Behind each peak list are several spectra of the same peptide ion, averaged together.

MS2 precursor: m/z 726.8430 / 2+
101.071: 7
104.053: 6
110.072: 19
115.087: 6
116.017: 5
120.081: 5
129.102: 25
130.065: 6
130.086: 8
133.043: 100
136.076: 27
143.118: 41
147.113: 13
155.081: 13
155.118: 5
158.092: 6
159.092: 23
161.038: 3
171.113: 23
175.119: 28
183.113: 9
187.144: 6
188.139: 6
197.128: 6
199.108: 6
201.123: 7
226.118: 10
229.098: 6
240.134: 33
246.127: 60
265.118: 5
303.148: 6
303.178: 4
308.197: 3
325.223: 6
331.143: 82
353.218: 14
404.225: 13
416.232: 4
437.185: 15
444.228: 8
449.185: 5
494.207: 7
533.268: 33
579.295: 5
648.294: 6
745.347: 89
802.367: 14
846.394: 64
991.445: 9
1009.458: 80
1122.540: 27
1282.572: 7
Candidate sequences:
1) GIC(cam)LYTPDETQR, probability 0.99
Modifications: carbamidomethylation on C3 | Molecular formula: C61H97N17O22S | Backbone bonds with an ion: 10 of 11 | Protein match: Adenylate cyclase (cyaA, P00936) | Residues: 60-71 | Organism: Escherichia coli | Stretches of unproven order: G1-I2
Peak identities: [(101.071, "immonium Q"), (133.043, "immonium C(cam)"), (136.076, "immonium Y"), (143.118, "a2+"), (158.092, "y1-NH3+"), (171.113, "b2+"), (175.119, "y1+"), (199.108, "int(TP)"), (265.118, "int(YT)"), (303.148, "a3+"), (303.178, "y2+"), (331.143, "b3+"), (404.225, "y3+"), (416.232, "a4+"), (437.185, "int(C(cam)LY)"), (444.228, "b4+"), (533.268, "y4+"), (648.294, "y5+"), (745.347, "y6+"), (846.394, "y7+"), (991.445, "y8-H2O+"), (1009.458, "y8+"), (1122.540, "y9+"), (1282.572, "y10+")]

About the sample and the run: Origin (species): Escherichia coli. The technique used to fragment the peptides was HCD.